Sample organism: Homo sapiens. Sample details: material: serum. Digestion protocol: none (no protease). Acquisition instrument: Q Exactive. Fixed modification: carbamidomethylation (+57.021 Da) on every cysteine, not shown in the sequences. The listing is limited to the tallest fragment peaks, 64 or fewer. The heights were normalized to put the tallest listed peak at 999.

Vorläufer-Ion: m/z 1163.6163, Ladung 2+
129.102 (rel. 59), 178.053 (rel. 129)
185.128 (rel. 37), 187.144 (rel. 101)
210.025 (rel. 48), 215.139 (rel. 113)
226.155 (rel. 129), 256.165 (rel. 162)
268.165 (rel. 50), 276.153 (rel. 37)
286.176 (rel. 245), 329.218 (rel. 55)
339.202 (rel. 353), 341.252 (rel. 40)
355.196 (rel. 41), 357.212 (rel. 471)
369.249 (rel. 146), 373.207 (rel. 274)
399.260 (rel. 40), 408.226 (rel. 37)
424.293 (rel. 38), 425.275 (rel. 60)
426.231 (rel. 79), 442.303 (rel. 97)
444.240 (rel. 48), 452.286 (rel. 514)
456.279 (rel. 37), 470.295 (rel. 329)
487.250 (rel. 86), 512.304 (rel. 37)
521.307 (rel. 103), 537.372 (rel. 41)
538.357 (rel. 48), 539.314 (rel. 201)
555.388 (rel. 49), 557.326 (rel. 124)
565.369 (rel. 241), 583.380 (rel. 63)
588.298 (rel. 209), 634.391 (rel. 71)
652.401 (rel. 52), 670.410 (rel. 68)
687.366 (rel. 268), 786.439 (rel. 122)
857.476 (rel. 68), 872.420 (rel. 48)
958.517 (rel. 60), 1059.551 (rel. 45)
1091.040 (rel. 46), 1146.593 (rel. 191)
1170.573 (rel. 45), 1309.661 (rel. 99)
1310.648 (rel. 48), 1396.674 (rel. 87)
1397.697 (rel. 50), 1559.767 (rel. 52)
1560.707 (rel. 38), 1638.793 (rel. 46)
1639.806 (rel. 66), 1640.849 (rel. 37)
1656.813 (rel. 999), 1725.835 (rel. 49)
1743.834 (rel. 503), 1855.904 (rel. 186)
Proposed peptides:
  TIAALLSPYSYSTTAVVTNPKE, probability 99%
Formula: C105H168N24O35
Precursor error: +3.3 ppm
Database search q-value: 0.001
Protein match: Transthyretin (TTR, P02766)
Position in protein: 126-147
Species: Homo sapiens
Measured neutral mass: 2325.218 Da
Peak identities: 276.153 is y_2; 373.207 is y_3; 487.250 is y_4; 588.298 is y_5; 687.366 is y_6; 786.439 is y_7; 857.476 is y_8; 958.517 is y_9; 1059.551 is y_10; 1146.593 is y_11; 1309.661 is y_12; 1396.674 is y_13; 1559.767 is y_14; 1656.813 is y_15; 1743.834 is y_16; 872.420 is y_16²⁺; 215.139 is b_2; 286.176 is b_3; 357.212 is b_4; 470.295 is b_5; 583.380 is b_6; 670.410 is b_7; 355.196 is y_3-H2O; 1638.793 is y_15-H2O; 1725.835 is y_16-H2O; 268.165 is b_3-H2O; 339.202 is b_4-H2O; 452.286 is b_5-H2O; 565.369 is b_6-H2O; 652.401 is b_7-H2O; 187.144 is a_2; 329.218 is a_4; 442.303 is a_5; 555.388 is a_6; 185.128 is internal IA; 226.155 is internal PK; 256.165 is internal IAA; 369.249 is internal IAAL; 1639.806 is y_15-H2O+i